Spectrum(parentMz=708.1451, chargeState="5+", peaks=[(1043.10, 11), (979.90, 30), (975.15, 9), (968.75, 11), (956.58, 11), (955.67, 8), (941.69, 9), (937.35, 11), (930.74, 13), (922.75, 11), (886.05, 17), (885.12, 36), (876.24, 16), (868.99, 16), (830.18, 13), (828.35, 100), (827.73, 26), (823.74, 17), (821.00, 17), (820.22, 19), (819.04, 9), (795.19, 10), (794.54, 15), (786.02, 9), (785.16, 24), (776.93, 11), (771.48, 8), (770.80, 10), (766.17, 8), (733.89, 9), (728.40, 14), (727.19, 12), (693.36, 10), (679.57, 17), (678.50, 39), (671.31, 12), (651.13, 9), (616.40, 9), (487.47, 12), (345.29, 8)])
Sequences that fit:
  DLGMLVHEQGEMLDSIEANVETTAVHVEEGRK, 90%
Formula: C148H242N42O54S2; Calculated mass: 3535.6923 Da; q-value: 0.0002; Neutral mass: 3535.689 Da
What each peak is: 828.35 [b15++], 678.50 [y12++], 885.12 [y16++ or b16++], 785.16 [b14++ or y14++], 776.93 [y21+++], 941.69 [y17++]

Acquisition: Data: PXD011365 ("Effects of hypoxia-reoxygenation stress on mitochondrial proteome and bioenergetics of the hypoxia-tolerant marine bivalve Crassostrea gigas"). The analysed material came from Magallana gigas. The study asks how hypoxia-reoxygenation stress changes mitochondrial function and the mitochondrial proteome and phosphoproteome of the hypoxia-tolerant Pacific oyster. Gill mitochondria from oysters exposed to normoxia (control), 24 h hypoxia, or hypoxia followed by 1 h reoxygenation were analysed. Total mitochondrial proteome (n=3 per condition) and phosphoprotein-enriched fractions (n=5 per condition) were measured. Proteolysis was carried out with trypsin. Fragment m/z values are accurate only to about 0.5.